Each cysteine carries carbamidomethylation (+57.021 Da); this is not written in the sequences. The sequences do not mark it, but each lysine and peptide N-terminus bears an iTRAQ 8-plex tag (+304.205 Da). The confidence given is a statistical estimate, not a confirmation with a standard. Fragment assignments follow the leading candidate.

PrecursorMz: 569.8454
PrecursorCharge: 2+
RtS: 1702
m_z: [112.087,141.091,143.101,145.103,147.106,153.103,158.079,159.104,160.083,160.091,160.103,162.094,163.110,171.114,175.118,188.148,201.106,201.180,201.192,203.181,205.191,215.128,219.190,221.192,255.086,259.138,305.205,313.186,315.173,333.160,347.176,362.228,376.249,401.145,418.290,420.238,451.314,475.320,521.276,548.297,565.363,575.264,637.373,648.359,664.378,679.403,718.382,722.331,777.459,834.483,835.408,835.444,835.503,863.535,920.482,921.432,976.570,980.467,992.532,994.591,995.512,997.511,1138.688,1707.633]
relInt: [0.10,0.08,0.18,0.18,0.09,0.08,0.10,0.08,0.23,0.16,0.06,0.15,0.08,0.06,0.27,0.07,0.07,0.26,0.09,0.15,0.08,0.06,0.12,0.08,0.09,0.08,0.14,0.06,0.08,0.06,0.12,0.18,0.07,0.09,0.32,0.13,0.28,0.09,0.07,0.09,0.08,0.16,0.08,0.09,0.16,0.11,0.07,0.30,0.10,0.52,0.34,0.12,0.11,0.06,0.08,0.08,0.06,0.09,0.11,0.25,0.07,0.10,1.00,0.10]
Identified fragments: y1 175.118, y6 664.378, y7 777.459, b1 362.228, b2 475.320, b4 679.403, b6 863.535, y2-17 259.138, precursor 1138.688, immonium R-17 112.087
Sequence: GIGFAITR
Conf.: strong
Modified residues: only the fixed ones
Elemental formula: C45[13C]7H87N14[15N]O13
Monoisotopic mass: 1137.6813 Da
Precursor error: -4.4 ppm
Intensity explained: 24%
Bonds covered: 5 of 7
Residues the ladder does not order: G3-F4, A5-I6

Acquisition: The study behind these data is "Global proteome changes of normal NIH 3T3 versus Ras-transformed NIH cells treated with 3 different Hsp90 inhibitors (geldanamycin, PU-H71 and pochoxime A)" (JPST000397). Biological source: Mus musculus. Sample conditions: material: cultured fibroblast cells; time: 24 h treatment; medium: DMEM with 10% fetal bovine serum; mixed in run: normal NIH-3T3 and Ras-transformed NIH-3T3 cells treated with vehicle (DMSO), geldanamycin, PU-H71 or pochoxime A. The peptides result from digestion with trypsin. Note that the instrument was TripleTOF 5600.